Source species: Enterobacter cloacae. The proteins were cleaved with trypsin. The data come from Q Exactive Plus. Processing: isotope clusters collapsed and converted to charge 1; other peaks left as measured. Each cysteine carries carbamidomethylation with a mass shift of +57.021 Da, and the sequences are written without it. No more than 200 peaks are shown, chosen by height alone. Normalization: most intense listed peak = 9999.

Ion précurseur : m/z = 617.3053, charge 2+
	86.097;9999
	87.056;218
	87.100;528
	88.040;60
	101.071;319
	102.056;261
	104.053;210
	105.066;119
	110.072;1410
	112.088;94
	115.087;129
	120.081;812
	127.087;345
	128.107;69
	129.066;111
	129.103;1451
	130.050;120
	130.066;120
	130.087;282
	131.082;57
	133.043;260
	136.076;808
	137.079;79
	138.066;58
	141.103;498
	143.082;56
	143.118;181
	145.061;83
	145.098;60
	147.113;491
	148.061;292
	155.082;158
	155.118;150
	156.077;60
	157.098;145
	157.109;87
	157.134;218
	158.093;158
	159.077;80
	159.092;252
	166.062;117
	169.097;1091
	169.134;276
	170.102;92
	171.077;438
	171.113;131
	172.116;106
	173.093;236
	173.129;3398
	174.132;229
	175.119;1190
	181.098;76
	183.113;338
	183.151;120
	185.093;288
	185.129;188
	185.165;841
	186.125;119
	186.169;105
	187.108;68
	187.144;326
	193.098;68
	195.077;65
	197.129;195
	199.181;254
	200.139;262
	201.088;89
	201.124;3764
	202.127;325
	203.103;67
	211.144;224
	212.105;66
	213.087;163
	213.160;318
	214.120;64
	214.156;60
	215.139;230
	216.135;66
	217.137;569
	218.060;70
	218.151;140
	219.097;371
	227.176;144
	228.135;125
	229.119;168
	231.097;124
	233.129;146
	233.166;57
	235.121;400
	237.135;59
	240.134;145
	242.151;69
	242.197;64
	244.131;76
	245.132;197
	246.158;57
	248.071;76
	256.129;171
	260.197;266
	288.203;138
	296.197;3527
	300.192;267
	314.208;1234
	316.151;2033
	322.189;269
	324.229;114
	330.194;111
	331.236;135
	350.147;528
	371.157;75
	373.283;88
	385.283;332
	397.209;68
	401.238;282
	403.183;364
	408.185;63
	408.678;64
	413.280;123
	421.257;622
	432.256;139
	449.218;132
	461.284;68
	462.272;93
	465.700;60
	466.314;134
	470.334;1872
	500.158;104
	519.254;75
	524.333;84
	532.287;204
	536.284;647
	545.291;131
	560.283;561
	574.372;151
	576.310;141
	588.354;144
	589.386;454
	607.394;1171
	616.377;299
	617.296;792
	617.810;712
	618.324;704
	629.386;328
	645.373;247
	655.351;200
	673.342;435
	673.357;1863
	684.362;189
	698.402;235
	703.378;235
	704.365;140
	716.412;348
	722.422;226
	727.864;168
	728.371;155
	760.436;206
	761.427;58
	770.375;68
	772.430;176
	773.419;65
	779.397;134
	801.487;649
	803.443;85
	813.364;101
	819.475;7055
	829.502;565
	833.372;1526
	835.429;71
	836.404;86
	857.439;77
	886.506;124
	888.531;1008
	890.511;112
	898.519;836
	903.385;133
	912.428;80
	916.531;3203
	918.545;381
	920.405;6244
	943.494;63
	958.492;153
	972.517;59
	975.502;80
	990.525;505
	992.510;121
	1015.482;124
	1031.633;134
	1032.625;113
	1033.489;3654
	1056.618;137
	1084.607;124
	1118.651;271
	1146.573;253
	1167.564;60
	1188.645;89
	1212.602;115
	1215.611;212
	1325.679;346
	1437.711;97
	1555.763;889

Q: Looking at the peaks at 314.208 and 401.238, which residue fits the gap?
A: The distance between the peaks is 87.030, which fits the residue mass of serine (S), 87.032.

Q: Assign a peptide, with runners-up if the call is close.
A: SLISCHDVFR
Probability correct: 99%

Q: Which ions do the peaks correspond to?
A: 86.097: immonium L/I; 920.405: y_7; 201.124: b_2; 1033.489: y_8; 296.197: b_3-H2O; 173.129: a_2; 833.372: y_6; 110.072: immonium H; 314.208: b_3; 175.119: y_1; 120.081: immonium F; 536.284: y_4; 421.257: y_3; 87.100: immonium L/I 13C; 673.342: y_5; 183.113: b_2-H2O; 202.127: b_2 13C; 401.238: b_4; 322.189: y_2; 133.043: immonium C(cam); 199.181: int LI-CO; 1146.573: y_9; 174.132: a_2 13C; 158.093: y_1-NH3; 227.176: int LI; 903.385: y_7-NH3; 1015.482: y_8-H2O; 500.158: int SCHD; 813.364: b_7; 112.088: immonium R-NH3; 157.109: y_1-H2O; 912.428: b_8; 248.071: int SC; 519.254: y_4-NH3; 408.678: y_6-NH3++; 408.185: y_6-H2O++; 88.040: immonium D

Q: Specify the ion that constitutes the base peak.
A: The peak at m/z 86.097 comes from immonium L/I, that is, the immonium ion of leucine or isoleucine.

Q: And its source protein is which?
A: Immunity MXAN-0049 protein domain-containing protein (WP5S18C02_13130, A0A6S5JT02), residues 73 to 82; number of other genes with the same peptide: 2.

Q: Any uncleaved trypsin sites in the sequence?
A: No missed cleavages.